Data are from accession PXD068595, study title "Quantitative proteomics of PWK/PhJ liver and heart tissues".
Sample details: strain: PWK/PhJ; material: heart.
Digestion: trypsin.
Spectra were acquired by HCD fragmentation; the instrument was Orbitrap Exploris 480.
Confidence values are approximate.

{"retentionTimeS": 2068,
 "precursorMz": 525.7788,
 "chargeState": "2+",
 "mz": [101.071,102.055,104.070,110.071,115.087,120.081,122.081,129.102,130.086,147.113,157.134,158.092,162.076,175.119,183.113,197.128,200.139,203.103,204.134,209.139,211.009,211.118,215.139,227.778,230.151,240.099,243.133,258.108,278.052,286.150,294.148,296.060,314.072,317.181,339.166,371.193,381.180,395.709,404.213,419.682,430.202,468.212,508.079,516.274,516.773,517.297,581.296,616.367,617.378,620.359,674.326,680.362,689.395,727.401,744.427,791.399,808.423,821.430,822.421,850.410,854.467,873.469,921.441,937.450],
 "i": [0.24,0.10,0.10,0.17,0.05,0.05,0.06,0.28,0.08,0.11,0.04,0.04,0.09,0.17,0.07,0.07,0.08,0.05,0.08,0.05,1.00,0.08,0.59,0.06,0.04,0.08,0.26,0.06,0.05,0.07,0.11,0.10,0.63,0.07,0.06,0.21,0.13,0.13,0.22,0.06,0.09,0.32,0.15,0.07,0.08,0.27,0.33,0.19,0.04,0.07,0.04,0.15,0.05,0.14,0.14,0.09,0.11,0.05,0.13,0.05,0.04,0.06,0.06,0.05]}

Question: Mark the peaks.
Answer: 147.113 (y1 +K); 294.148 (y2 +M(ox)); 381.180 (y3 +S); 468.212 (y4 +S); 581.296 (y5 +L); 680.362 (y6 +V); 808.423 (y7 +Q); 243.133 (b2 +LE); 371.193 (b3 +Q); 129.102 (y1-18); 130.086 (y1-17); 230.151 (y2-64); 317.181 (y3-64); 404.213 (y4-64); 517.297 (y5-64); 616.367 (y6-64); 744.427 (y7-64); 791.399 (y7-17); 395.709 (y7-18^2); 873.469 (y8-64); 215.139 (a2); 516.773 (parent-18^2); 101.071 (immonium Q); 102.055 (immonium E)

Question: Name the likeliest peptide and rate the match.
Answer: LEQVLSSM(ox)K (0.99)

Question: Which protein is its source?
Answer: Isocitrate dehydrogenase [NAD] subunit, mitochondrial (Idh3b, Q91VA7), residues 96 to 104.